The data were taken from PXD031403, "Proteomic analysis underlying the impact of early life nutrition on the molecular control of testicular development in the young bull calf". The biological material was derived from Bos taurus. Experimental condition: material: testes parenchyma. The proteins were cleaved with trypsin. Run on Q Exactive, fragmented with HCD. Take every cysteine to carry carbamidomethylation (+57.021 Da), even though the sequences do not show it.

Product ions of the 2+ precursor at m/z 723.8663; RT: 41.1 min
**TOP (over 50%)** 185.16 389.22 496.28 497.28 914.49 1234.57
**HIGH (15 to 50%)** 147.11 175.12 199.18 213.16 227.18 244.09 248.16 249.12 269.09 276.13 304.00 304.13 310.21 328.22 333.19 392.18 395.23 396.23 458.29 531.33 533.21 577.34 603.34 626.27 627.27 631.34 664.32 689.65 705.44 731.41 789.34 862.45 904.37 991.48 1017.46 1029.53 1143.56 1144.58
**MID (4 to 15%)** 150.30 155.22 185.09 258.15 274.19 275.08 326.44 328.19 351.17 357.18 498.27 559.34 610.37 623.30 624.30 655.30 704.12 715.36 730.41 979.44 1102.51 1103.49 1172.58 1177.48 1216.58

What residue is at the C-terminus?
That is lysine (K).

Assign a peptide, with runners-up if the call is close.
VIDQEMQTIGGQK
Reliability: 99%

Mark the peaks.
147.11: y1+
185.16: a2+
213.16: b2+
258.15: y2-NH3+
328.19: b3+
357.18: int IDQ
389.22: y4+
603.34: y6+
715.36: precursor-NH3++
731.41: y7+
862.45: y8+
991.48: y9+
1102.51: y10-NH3+
1172.58: b11+
1216.58: y11-H2O+
1234.57: y11+

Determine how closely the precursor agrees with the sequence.
The error is -0.3 ppm relative to the theoretical m/z of 723.8665.